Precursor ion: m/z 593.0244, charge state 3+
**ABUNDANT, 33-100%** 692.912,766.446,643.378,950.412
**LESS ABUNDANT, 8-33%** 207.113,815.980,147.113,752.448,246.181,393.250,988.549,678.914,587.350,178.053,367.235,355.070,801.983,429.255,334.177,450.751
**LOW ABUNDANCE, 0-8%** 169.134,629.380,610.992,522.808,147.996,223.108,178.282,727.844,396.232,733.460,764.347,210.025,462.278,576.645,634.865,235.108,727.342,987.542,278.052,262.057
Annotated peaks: 147.11 y1, 246.18 y2, 367.24 b6²⁺, 393.25 y3, 396.23 y7²⁺, 522.81 y10²⁺, 587.35 precursor-NH3³⁺, 634.87 b12-NH3²⁺, 643.38 b12²⁺, 692.91 b13²⁺, 733.46 b6, 766.45 b14²⁺, 801.98 y15-H2O²⁺, 815.98 b15²⁺
Potential peptides: {"RARLVHPGVAEVVFVK": "high, 90%"}
Elemental formula: C82H137N25O19; Calculated monoisotopic mass: 1776.0523 Da; Mass error: -0.5 ppm; Backbone bonds with an ion: 6 of 15; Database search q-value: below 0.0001; Precursor neutral mass: 1776.051 Da; Residues the ladder does not order: R1-H6, P7-V9, A10-V12

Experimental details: Organisms in this study: Homo sapiens and Mus musculus. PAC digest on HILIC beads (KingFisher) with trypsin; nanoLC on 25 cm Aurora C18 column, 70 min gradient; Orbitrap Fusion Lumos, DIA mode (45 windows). The enzyme used for digestion was trypsin. These are HCD spectra acquired on Orbitrap Fusion Lumos.